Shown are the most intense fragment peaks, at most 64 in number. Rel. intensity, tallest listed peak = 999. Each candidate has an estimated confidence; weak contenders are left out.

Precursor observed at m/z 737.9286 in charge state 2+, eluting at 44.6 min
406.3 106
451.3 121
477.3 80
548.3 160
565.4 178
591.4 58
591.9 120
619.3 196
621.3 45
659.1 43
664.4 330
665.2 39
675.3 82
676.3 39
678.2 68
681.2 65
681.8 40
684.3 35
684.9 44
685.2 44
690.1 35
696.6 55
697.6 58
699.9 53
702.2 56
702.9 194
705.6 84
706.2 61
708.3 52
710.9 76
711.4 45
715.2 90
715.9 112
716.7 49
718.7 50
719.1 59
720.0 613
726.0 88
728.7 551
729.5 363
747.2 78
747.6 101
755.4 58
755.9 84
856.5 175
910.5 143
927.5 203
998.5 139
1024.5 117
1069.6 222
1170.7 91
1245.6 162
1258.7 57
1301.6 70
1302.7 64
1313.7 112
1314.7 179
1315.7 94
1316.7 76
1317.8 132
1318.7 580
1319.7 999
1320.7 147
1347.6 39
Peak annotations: 406.3: b1, 451.3: y1, 477.3: b2, 548.3: b3, 565.4: y2, 591.4: a4, 619.3: b4, 711.4: y3-NH3, 728.7: precursor-H2O 2+, 747.6: b5, 856.5: y4, 910.5: b6, 927.5: y5, 998.5: y6, 1024.5: b7, 1069.6: y7
Proposed peptide: [TMTpro]-TAAAQYNK[TMTpro]
Match probability: 0.99
Elemental formula: C53[13C]14H109N13[15N]4O19 | Calculated mass: 1473.8437 Da | Error: -0.7 ppm | Share of listed intensity explained: 30% | Cleavages seen: 7 of 7 | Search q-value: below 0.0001 | Protein match: Putative NLP/P60 family protein (Putative secreted protein) (KY5_0375, A0A291Q1J0) | Location: 89-96 | Protein's organism: Streptomyces formicae | Observed mass: 1473.843 Da

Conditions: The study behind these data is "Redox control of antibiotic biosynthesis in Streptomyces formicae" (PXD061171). Organism: Streptomyces formicae. The sample: material: whole-cell biomass; medium: SFM agar; time: 5 days growth. The digesting enzyme was trypsin. MS2 spectra: CID, acquired on Orbitrap Eclipse. Fragment tolerance: 0.5 m/z.